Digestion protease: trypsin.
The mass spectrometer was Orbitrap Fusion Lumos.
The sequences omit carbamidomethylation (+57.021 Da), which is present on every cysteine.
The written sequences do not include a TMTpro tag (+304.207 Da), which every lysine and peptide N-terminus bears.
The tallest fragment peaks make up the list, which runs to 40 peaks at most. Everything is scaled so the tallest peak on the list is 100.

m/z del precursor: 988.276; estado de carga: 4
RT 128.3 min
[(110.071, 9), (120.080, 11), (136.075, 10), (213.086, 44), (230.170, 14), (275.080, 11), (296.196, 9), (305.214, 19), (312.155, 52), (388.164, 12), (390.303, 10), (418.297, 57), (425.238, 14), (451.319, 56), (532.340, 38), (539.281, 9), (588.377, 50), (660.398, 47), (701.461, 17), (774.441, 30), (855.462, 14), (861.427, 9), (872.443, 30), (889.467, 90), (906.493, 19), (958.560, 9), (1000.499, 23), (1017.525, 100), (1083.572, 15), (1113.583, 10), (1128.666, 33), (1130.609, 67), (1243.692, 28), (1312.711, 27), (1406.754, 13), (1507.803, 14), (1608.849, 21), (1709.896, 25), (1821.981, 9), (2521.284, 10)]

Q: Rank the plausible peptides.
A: {"LNQNDQLLSVPDVINCLTTTYDGLEQLHK": 0.99}

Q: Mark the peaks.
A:
110.071	immonium H
136.075	immonium Y
213.086	internal PD
275.080	internal NC
305.214	intact tag
312.155	internal VPD
388.164	internal INC
390.303	a1
418.297	b1
425.238	internal PDVI
451.319	y1
532.340	b2
539.281	internal PDVIN
588.377	y2
660.398	b3
701.461	y3
774.441	b4
872.443	b5-NH3
889.467	b5
958.560	y5
1000.499	b6-NH3
1017.525	b6
1113.583	b7-NH3
1128.666	y7
1130.609	b7
1243.692	b8
1312.711	b9-H2O
1406.754	y9
1507.803	y10
1608.849	y11
1709.896	y12
2521.284	y19

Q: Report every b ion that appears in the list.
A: b1, b2, b3, b4, b5, b6, b7 and b8.

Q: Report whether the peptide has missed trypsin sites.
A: There are none.